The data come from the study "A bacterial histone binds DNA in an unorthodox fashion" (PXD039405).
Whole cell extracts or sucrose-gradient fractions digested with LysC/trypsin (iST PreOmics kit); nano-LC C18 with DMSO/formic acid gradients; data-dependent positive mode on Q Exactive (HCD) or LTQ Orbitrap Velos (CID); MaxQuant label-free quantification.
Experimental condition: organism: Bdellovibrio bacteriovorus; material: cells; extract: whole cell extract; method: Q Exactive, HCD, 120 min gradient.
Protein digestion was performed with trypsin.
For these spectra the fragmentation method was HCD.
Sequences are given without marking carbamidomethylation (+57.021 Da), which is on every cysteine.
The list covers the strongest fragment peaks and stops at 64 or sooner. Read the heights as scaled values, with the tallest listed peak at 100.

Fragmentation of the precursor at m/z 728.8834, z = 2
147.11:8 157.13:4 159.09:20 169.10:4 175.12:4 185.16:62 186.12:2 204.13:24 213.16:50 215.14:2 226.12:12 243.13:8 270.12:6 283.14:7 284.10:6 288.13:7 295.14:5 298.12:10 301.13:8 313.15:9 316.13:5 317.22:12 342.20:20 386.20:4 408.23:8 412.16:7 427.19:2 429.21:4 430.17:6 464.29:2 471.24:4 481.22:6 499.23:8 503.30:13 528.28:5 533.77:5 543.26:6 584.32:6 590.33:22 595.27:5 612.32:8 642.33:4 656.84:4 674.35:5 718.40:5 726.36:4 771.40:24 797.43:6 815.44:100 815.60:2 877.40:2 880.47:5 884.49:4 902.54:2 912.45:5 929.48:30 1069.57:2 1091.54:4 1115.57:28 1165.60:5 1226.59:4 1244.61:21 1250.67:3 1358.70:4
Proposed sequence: VLEWNPQSWLGK (prob. 99%)
Modified residues: none; Formula: C69H101N17O18; Share of listed intensity explained: 79%; Backbone bonds with an ion: 10 of 11; Source protein: Riboflavin synthase (B9G79_04160, A0A1Z3N5S6); Organism: Bdellovibrio bacteriovorus
Fragment matches: 815.44 y7, 185.16 a2, 213.16 b2, 929.48 y8, 1115.57 y9, 204.13 y2, 590.33 y5, 1244.61 y10, 159.09 W immonium, 342.20 b3, 503.30 y4, 317.22 y3, 226.12 PQ internal, 298.12 EW-H2O internal, 313.15 PQS internal, 301.13 WN internal, 408.23 y7++, 147.11 y1, 243.13 LE internal, 499.23 PQSW internal, 612.32 PQSWL internal, 412.16 EWN-H2O internal, 288.13 EW-CO internal, 430.17 EWN internal, 797.43 y7-H2O, 316.13 EW internal, 912.45 y8-NH3, 528.28 b4, 718.40 y6, 295.14 PQS-H2O internal, 642.33 b5, 429.21 LEW internal, 1226.59 y10-H2O, 215.14 LE-CO internal, 186.12 y2-H2O